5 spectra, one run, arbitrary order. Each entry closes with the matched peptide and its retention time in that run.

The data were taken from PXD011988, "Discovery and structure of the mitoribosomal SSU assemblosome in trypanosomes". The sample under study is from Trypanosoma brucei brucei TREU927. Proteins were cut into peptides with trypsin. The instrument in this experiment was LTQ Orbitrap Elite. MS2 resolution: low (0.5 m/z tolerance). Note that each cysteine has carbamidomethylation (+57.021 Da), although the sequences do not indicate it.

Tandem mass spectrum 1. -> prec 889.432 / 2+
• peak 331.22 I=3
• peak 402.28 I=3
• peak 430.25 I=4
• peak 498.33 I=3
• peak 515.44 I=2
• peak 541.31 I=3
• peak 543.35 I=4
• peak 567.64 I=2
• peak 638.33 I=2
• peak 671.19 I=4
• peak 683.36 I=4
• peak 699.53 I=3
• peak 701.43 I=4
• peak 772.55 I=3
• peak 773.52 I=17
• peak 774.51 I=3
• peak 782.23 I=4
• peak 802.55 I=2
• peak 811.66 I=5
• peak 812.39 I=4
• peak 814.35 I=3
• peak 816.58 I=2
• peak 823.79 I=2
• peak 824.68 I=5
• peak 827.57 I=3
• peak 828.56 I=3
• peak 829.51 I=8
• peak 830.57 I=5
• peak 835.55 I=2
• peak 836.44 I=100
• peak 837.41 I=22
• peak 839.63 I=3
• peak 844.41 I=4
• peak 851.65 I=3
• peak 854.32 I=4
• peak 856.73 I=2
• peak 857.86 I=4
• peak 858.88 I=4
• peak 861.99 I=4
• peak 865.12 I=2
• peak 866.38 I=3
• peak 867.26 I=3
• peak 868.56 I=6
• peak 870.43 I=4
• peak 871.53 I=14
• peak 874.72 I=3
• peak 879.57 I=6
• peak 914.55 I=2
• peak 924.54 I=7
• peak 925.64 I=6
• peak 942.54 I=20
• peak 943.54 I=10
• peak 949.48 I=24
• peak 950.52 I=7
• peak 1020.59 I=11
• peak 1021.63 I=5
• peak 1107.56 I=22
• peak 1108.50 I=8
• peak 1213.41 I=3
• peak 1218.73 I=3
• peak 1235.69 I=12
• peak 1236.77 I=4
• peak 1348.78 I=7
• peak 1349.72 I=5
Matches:
1. LCGVLQSALPTCDTSR - 0.99
Annotated peaks:
mz,ion
331.22,b3
402.28,a4
430.25,b4
515.44,a5
543.35,b5
638.33,y5
812.39,b8-NH3
829.51,b8
830.57,b8 iso1
836.44,y7
837.41,y7 iso1
914.55,a9
924.54,b9-H2O
942.54,b9
943.54,b9 iso1
949.48,y8
950.52,y8 iso1
1020.59,y9
1107.56,y10
1108.50,y10 iso1
1235.69,y11
1236.77,y11 iso1
1348.78,y12
1349.72,y12 iso1
tR = 38.3 min

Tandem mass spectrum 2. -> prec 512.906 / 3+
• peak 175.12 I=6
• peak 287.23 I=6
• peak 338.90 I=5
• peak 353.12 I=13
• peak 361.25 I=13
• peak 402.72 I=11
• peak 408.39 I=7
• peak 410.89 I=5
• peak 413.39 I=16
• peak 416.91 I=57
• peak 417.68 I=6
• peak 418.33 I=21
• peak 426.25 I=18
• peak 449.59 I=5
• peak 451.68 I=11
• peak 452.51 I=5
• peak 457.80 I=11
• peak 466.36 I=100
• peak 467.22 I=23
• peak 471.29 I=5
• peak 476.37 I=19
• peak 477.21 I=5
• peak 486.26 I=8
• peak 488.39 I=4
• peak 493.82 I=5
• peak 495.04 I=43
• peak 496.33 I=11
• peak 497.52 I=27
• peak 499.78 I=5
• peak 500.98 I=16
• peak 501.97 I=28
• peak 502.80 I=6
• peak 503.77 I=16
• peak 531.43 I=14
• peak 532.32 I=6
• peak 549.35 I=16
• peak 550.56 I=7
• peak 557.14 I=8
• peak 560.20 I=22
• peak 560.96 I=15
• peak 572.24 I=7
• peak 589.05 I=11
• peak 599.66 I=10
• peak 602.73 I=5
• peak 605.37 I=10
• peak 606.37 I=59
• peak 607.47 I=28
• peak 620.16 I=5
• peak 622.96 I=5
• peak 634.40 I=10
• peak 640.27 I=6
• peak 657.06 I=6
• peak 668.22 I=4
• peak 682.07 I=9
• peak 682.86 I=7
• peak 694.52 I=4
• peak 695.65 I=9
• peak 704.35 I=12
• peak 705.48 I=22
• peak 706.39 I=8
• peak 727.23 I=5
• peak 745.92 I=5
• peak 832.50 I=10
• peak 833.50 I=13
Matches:
1. RMGMPMQVGMGWR - 0.99
Annotated peaks:
mz,ion
175.12,y1
287.23,b5++
353.12,y6++ or b6++
361.25,y2
416.91,b7++
418.33,y3
466.36,b8++
476.37,b4
477.21,b4 iso1
495.04,b9++
531.43,y9++
549.35,y4
560.20,b10++
589.05,b11++
606.37,y5
607.47,y5 iso1
682.07,b12++
704.35,b6
705.48,y6
706.39,y6 iso1
832.50,b7
833.50,y7
tR = 37.7 min

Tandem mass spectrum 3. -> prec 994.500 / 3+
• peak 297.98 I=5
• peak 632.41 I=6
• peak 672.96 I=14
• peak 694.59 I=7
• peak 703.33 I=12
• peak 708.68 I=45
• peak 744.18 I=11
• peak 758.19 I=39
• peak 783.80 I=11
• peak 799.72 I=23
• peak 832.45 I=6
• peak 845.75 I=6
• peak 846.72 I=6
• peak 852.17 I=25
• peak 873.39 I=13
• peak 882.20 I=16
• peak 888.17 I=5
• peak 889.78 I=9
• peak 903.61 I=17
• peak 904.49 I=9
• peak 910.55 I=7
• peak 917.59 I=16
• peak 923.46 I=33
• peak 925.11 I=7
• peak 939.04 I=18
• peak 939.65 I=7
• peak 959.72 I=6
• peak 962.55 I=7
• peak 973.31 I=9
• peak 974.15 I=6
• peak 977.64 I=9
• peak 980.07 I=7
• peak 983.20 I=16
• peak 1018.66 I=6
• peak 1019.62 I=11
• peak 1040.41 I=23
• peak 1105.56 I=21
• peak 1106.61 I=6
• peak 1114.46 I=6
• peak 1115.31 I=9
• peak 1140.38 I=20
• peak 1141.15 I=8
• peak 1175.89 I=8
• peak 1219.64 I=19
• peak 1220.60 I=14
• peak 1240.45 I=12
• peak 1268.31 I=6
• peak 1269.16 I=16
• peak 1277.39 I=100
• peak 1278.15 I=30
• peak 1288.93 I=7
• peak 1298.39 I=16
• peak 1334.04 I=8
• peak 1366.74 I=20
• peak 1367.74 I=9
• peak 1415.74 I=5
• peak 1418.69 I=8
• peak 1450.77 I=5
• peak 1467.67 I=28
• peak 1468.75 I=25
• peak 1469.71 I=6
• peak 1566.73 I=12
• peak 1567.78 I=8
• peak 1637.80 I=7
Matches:
1. VDTLPVERPLSHAVTFNSDAEAEDQLK - 0.99
Annotated peaks:
mz,ion
632.41,y5
672.96,b12++
703.33,y6
708.68,b13++
758.19,b14++
783.80,y14++
799.72,b15-H2O++
832.45,y7
852.17,y23+++
882.20,b16++
888.17,y16++
889.78,y24+++
903.61,y8
904.49,y8 iso1
910.55,b8
923.46,y25+++
939.04,b17++
1018.66,y9
1040.41,b19++
1105.56,y10
1106.61,y10 iso1
1140.38,b21++
1175.89,b22++
1219.64,y11
1220.60,y11 iso1
1240.45,b23++
1268.31,y23-H2O++
1277.39,y23++
1288.93,b24-H2O++
1334.04,y24++
1366.74,y12
1367.74,y12 iso1
1415.74,b13
1418.69,b26++
1450.77,y13-NH3
1467.67,y13
1468.75,y13 iso1
1566.73,y14
1567.78,y14 iso1
1637.80,y15
tR = 42.2 min

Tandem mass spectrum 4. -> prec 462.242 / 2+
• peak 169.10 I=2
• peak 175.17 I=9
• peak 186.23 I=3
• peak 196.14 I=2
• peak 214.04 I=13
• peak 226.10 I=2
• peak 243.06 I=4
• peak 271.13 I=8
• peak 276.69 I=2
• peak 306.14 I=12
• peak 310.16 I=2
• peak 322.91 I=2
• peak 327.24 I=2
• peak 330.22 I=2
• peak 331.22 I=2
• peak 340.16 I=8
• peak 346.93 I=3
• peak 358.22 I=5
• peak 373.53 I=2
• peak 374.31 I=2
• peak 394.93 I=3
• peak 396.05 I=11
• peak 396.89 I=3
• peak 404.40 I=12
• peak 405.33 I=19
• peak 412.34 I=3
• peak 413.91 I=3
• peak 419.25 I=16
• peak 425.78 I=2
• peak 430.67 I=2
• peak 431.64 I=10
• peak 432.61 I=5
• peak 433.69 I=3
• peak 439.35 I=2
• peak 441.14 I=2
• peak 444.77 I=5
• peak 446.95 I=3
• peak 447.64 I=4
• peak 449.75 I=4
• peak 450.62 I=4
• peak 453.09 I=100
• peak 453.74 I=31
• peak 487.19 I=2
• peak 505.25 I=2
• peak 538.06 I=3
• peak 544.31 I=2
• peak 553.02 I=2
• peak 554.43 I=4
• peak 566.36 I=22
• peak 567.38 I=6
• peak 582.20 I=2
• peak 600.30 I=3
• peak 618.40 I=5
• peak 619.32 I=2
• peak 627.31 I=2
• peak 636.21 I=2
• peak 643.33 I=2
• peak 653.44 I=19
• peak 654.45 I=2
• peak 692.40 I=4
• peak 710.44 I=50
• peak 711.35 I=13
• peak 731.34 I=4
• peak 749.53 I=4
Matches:
1. GGVGSFLMR - 0.99
Annotated peaks:
mz,ion
175.17,y1
186.23,a3
214.04,b3
271.13,b4
306.14,y2
330.22,a5
340.16,b5-H2O
358.22,b5
405.33,y7++
419.25,y3
453.09,p-H2O++
487.19,b6-H2O
505.25,b6
566.36,y4
567.38,y4 iso1
600.30,b7-H2O
618.40,b7
619.32,b7 iso1
653.44,y5
654.45,y5 iso1
692.40,y6-H2O
710.44,y6
711.35,y6 iso1
731.34,b8-H2O
749.53,b8
tR = 32.8 min

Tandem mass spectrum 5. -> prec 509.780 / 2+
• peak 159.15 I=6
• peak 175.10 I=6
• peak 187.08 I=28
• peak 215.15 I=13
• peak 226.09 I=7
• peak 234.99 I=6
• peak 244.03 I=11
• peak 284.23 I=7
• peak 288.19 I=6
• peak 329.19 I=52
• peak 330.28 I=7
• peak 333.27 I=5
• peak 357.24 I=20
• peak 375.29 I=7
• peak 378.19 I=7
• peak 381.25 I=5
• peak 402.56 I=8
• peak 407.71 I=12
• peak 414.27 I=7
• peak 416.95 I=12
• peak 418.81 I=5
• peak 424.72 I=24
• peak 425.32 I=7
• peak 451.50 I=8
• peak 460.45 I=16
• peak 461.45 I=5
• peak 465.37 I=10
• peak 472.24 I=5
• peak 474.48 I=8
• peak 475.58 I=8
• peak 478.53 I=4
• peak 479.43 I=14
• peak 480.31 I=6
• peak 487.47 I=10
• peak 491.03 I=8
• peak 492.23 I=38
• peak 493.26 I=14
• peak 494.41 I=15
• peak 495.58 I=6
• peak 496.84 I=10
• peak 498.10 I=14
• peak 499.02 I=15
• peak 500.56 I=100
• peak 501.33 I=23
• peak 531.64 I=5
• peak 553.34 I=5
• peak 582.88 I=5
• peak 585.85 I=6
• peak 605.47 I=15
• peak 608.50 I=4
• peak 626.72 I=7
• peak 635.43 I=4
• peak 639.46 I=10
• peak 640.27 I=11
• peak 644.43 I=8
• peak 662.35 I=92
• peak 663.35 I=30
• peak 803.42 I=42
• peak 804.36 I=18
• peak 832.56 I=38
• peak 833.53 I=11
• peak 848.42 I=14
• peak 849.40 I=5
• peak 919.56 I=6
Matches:
1. VSGIGTESIR - 0.99
Annotated peaks:
mz,ion
159.15,a2
175.10,y1
187.08,b2
226.09,b3-H2O
244.03,b3
288.19,y2
329.19,a4
357.24,b4
375.29,y3
414.27,b5
416.95,y8++
460.45,y9++
500.56,p-H2O++
605.47,y5
662.35,y6
663.35,y6 iso1
832.56,y8
833.53,y8 iso1
919.56,y9
tR = 14.6 min